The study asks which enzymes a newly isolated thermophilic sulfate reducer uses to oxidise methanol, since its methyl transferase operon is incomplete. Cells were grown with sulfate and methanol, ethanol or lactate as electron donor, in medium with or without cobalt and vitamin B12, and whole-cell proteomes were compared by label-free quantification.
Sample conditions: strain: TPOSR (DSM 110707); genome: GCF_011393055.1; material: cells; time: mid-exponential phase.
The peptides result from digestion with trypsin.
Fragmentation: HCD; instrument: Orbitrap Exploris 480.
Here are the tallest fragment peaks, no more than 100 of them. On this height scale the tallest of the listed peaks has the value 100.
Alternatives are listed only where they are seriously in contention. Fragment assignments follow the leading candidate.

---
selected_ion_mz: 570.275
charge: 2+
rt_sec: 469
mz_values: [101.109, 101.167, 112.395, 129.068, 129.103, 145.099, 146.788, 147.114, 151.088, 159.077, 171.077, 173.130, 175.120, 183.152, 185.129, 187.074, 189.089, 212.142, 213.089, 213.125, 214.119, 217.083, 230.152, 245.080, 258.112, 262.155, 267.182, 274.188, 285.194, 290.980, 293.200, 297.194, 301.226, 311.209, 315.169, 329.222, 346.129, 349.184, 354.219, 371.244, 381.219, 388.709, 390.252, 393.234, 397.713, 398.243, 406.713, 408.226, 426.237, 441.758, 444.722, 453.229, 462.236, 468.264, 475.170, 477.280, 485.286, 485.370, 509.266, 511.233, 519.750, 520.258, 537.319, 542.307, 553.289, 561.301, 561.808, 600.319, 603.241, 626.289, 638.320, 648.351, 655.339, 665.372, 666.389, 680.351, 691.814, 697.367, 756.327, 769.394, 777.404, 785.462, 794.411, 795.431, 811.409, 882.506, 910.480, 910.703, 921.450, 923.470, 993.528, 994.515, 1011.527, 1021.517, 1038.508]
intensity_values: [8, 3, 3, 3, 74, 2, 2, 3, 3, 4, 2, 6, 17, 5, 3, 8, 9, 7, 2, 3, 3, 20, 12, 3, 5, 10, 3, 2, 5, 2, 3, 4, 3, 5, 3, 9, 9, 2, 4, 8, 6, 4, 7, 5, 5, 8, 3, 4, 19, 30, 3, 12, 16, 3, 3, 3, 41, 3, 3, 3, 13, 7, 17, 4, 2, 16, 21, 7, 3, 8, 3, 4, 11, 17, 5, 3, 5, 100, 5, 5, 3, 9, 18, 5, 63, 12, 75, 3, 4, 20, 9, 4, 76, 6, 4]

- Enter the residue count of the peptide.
  9 amino acid residues.

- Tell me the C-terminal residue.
  Residue: arginine (R).

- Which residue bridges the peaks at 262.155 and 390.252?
  The distance between the peaks is 128.097, which fits the residue mass of lysine (K), 128.095.

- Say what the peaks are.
  923.470 (y7), 217.083 (b2), 794.411 (y6), 537.319 (y4), 175.120 (y1), 665.372 (y5), 462.236 (y7²⁺), 519.750 (y8²⁺), 453.229 (y7-H2O²⁺), 262.155 (y2), 346.129 (b3), 189.089 (a2), 101.109 (K immonium), 390.252 (y3), 397.713 (y6²⁺), 648.351 (y5-NH3), 1038.508 (y8), 388.709 (y6-H2O²⁺), 603.241 (b5), 777.404 (y6-NH3), 475.170 (b4), 511.233 (y8-NH3²⁺)

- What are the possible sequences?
  #1 TDEEQFKSR [99%]

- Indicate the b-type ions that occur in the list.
  b2, b3, b4 and b5.

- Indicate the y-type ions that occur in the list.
  y1, y2, y3, y4, y5, y6, y7 and y8.